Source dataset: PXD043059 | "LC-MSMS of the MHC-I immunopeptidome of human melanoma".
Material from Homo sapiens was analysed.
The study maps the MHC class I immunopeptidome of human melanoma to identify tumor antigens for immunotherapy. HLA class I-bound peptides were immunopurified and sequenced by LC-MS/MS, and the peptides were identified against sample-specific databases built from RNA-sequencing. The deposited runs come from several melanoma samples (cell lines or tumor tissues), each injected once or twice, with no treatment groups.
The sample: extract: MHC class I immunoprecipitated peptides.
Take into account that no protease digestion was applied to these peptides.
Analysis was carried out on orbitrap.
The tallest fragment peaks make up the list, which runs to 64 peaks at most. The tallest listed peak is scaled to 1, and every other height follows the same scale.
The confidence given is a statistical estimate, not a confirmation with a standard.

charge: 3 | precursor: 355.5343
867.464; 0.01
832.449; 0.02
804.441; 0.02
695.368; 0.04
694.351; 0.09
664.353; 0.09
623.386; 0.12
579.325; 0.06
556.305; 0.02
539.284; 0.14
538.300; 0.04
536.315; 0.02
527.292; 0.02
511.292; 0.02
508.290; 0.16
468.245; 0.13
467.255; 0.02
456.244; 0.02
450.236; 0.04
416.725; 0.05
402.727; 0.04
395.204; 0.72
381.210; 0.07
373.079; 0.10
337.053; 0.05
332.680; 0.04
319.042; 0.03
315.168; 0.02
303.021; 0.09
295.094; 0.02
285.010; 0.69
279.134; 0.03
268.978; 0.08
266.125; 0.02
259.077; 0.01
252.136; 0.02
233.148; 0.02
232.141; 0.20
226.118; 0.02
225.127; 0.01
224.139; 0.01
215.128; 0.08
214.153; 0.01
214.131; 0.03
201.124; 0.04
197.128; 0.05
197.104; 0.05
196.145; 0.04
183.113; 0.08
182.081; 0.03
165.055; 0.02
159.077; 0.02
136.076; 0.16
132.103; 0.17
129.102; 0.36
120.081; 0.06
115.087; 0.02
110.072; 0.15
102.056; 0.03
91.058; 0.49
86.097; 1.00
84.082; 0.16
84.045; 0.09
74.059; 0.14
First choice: HQRLEPATL
Posterior probability: 0.95
Close rivals: -
Modifications: none
Elemental formula: C46H77N15O14
Calculated mass: 1063.5774 Da
Bond coverage: 6 of 8
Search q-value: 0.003
Protein match: Vesicle-trafficking protein SEC22a (SEC22A, Q96IW7)
Protein positions: 182-190
Organism: Homo sapiens
Measured neutral mass: 1063.581 Da
Order not shown by the fragments: H1-Q2, L4-E5
Peaks accounted for: 86.097 -> immonium L/I; 132.103 -> y1; 110.072 -> immonium H; 74.059 -> immonium T; 84.045 -> immonium E-H2O; 664.353 -> b5; 215.128 -> y6(3+); 381.210 -> b6(2+); 416.725 -> b7(2+); 332.680 -> b5(2+); 102.056 -> immonium E; 527.292 -> internal QRLE; 832.449 -> b7; 266.125 -> b2; 467.255 -> b8(2+); 233.148 -> y2